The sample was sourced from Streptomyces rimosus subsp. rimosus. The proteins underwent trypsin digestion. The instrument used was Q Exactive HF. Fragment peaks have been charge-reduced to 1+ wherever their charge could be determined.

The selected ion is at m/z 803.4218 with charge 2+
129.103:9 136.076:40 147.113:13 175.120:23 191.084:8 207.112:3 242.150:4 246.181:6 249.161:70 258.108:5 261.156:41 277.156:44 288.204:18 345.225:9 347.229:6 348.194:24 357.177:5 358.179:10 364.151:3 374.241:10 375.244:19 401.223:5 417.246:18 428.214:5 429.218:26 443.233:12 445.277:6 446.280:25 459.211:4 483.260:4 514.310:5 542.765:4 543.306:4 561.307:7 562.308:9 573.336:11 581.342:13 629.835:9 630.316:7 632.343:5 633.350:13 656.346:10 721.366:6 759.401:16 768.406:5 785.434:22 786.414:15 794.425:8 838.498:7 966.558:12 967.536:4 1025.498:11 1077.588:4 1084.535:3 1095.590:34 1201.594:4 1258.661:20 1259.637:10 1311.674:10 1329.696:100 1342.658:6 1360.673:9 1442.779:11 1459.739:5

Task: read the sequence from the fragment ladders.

The neutral mass calculated from the precursor m/z 803.4218 and charge 2+ is 1604.829 Da.

Stepping through the y ions from the C-terminus, beginning from water plus a proton (19.018):
y1 147.113: +128.095 = K
y2 246.181: +99.068 = V
y3 347.229: +101.048 = T
y5 581.342: +234.113 = possibly A + Y, or F + S, or H + P
y7 838.498: +257.156 = possibly E + K, or R + T
y8 966.558: +128.060 = Q
y9 1095.590: +129.032 = E
y10 1258.661: +163.071 = Y
y11 1329.696: +71.035 = A
y12 1442.779: +113.083 = L/I
Step from the last y ion to MH+: 163.06 = Y

The b-ion series, read from the N-terminus, with a start of 1.007 (one proton):
b2 277.156: +276.149 = possibly L/I + Y
b3 348.194: +71.038 = A
b? 1025.498: +677.304 = a gap, left open
b? 1360.673: +335.175 = a gap, left open
b? 1459.739: +99.066 = V
Delta mass, final b ion to full peptide (MH+ minus water): 128.09 = K

Together the steps give YLAYEQ[gap 257.156][gap 234.113]TVK, with each open stretch written as its mass. Read L as L or I.

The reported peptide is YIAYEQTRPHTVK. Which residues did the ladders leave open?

257.156 = TR (calculated 257.149)
234.113 = PH (calculated 234.112)
Total: 1604.831 Da calculated, 1604.829 Da from the precursor.

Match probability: 99%
Annotated peaks: 129.103 [y(1)-H2O], 136.076 [imm Y], 147.113 [y(1)], 246.181 [y(2)], 249.161 [a(2)], 258.108 [internal EQ], 277.156 [b(2)], 347.229 [y(3)], 348.194 [b(3)], 364.151 [internal AYE], 581.342 [y(5)], 629.835 [y(10)²⁺], 630.316 [b(10)²⁺], 656.346 [y(11)-H2O²⁺], 721.366 [b(12)-H2O²⁺], 794.425 [precursor-H2O²⁺], 838.498 [y(7)], 966.558 [y(8)], 1025.498 [b(8)], 1077.588 [y(9)-H2O], 1095.590 [y(9)], 1258.661 [y(10)], 1259.637 [b(10)], 1311.674 [y(11)-H2O], 1329.696 [y(11)], 1342.658 [b(11)-H2O], 1360.673 [b(11)], 1442.779 [y(12)], 1459.739 [b(12)]